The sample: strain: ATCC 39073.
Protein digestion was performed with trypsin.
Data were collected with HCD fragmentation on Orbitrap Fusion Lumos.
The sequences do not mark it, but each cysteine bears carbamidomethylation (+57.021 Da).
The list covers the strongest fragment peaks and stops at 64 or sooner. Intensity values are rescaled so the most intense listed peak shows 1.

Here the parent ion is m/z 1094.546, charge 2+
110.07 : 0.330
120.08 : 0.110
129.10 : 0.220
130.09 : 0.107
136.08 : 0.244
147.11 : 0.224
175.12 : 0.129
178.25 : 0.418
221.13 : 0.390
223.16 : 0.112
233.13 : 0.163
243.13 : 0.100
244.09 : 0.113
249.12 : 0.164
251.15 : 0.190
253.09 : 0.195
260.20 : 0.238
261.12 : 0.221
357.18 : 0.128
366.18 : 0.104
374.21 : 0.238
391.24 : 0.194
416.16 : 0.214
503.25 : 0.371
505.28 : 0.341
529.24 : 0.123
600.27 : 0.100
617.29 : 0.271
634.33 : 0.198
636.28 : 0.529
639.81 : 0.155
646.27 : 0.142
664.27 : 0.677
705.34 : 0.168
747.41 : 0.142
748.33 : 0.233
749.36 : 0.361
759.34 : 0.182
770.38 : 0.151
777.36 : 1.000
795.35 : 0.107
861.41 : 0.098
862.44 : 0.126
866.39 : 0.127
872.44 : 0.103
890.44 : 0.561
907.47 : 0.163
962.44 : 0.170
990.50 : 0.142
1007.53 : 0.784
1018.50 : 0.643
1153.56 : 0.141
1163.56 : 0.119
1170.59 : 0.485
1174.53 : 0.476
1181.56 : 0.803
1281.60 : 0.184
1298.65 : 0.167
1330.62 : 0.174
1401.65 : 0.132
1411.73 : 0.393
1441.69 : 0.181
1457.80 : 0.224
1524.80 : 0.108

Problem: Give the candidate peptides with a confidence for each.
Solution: TFYDHLLQYPYLENMIK - almost certain

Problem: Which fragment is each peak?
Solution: b6 777.36; b9 1181.56; y8 1007.53; b5 664.27; b8 1018.50; b7 890.44; a5 636.28; y9 1170.59; y11 1411.73; a2 221.13; internal-PYLE 503.25; a6 749.36; y4 505.28; immonium H 110.07; y5-NH3 617.29; immonium Y 136.08; y3-NH3 374.21; y2 260.20; internal-PYLENM 748.33; y1 147.11; internal-YP 261.12; y1-H2O 129.10; internal-YDH 416.16; y5 634.33; internal-DH 253.09; y3 391.24; internal-HL 251.15; b6-H2O 759.34; b11 1441.69; y10 1298.65; b2 249.12; internal-YP-CO 233.13; b10^2+ 639.81; y8-NH3 990.50; y6 747.41; b5-H2O 646.27; y9-NH3 1153.56; internal-LEN 357.18; a7 862.44; internal-YDHL 529.24; b9-H2O 1163.56; internal-EN 244.09; internal-HL-CO 223.16; immonium F 120.08; y12 1524.80; y1-NH3 130.09; internal-DHL 366.18; b7-H2O 872.44; internal-LE 243.13

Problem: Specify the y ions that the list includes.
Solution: y1, y2, y3, y4, y5, y6, y8, y9, y10, y11 and y12.